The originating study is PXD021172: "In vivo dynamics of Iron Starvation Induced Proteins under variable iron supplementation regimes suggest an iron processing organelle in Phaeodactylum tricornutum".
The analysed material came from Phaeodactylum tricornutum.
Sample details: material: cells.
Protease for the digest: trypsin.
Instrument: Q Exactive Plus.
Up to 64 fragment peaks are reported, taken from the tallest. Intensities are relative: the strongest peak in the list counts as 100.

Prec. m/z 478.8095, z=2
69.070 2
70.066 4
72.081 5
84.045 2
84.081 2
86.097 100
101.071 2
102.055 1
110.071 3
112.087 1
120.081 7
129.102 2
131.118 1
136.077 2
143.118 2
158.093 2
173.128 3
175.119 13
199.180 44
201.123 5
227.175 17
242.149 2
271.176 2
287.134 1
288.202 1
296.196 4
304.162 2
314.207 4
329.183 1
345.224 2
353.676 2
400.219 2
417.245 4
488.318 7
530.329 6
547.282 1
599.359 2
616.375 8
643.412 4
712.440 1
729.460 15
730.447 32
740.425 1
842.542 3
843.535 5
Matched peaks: 175.119: y1+, 304.162: y2+, 417.245: y3+, 530.329: y4+, 643.412: y5+, 730.447: y6+, 843.535: y7+, 227.175: b2+, 314.207: b3+, 158.093: y1-NH3+, 287.134: y2-NH3+, 400.219: y3-NH3+, 712.440: y6-H2O+, 296.196: b3-H2O+, 199.180: a2+, 173.128: int(LS-CO), 201.123: int(LS), 84.045: imm E-H2O, 86.097: imm L/I, 102.055: imm E, 112.087: imm R-NH3
Ranking:
1. LLSLLLER | confident
Monoisotopic mass: 955.6066 Da | Error: -2.3 ppm | Explained intensity: 76% | Bond coverage: 7 of 7 | From protein: TATA-binding protein interacting (TIP20) domain-containing protein (PTTT1_LOCUS8438, A0A8J9X1Z0) | Order not shown by the fragments: none